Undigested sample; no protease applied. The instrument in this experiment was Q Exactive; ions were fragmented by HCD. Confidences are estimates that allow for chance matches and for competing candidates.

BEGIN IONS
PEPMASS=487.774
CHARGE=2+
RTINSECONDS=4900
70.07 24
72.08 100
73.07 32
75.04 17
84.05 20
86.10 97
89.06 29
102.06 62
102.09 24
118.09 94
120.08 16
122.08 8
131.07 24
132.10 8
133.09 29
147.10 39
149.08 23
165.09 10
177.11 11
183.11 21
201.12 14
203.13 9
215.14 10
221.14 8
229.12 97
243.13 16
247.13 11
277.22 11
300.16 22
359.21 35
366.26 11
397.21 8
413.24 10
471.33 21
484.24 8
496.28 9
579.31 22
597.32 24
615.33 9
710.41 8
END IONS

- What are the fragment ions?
  118.09 -> y1, 247.13 -> y2, 229.12 -> b2, 300.16 -> b3, 413.24 -> b4, 615.33 -> b6, 496.28 -> b5-H2O, 597.32 -> b6-H2O, 710.41 -> b7-H2O, 201.12 -> a2, 215.14 -> internal LT, 243.13 -> internal LE, 72.08 -> immonium V, 84.05 -> immonium E-H2O, 86.10 -> immonium L/I, 102.06 -> immonium E

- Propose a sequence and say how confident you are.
  VEALTTLEV (0.99)

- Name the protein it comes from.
  Putative ubiquitin-like protein FUBI-like protein ENSP00000310146 (A6NDN8), residues 84 to 92; it is shared, with other genes numbering 1.